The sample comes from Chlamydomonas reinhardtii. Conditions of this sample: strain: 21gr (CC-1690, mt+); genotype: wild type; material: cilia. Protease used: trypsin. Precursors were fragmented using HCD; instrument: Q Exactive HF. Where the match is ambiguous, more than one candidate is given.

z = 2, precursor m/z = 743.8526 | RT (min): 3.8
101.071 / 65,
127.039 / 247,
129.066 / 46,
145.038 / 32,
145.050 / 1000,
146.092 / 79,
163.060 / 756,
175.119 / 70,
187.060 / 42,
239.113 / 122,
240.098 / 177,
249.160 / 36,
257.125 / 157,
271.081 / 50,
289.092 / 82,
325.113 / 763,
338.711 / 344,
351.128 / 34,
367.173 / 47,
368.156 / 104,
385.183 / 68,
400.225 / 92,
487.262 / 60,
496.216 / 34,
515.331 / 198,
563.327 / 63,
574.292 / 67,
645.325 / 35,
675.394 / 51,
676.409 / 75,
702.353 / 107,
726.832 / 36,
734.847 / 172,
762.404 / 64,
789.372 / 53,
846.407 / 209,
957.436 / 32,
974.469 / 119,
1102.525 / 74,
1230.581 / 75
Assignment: QQQQQGSGASSPQR (very high, 99%)
Formula: C57H95N23O24 | Intensity explained: 33% | Protein match: Alpha-tubulin N-acetyltransferase (CHLRE_07g345150v5, A0A2K3DKX5) | Precursor neutral mass: 1485.691 Da
Peak assignments:
101.071 / 65 "a1",
127.039 / 247 "?",
129.066 / 46 "?",
145.038 / 32 "?",
145.050 / 1000 "?",
146.092 / 79 "?",
163.060 / 756 "?",
175.119 / 70 "y1",
187.060 / 42 "?",
239.113 / 122 "b2-H2O",
240.098 / 177 "b2-NH3",
249.160 / 36 "?",
257.125 / 157 "b2",
271.081 / 50 "?",
289.092 / 82 "?",
325.113 / 763 "?",
338.711 / 344 "?",
351.128 / 34 "?",
367.173 / 47 "b3-H2O",
368.156 / 104 "b3-NH3",
385.183 / 68 "b3",
400.225 / 92 "y3",
487.262 / 60 "y4",
496.216 / 34 "b4-NH3",
515.331 / 198 "?",
563.327 / 63 "?",
574.292 / 67 "y5",
645.325 / 35 "y6",
675.394 / 51 "?",
676.409 / 75 "?",
702.353 / 107 "y7",
726.832 / 36 "?",
734.847 / 172 "parent-H2O^2",
762.404 / 64 "?",
789.372 / 53 "y8",
846.407 / 209 "y9",
957.436 / 32 "y10-NH3",
974.469 / 119 "y10",
1102.525 / 74 "y11",
1230.581 / 75 "y12"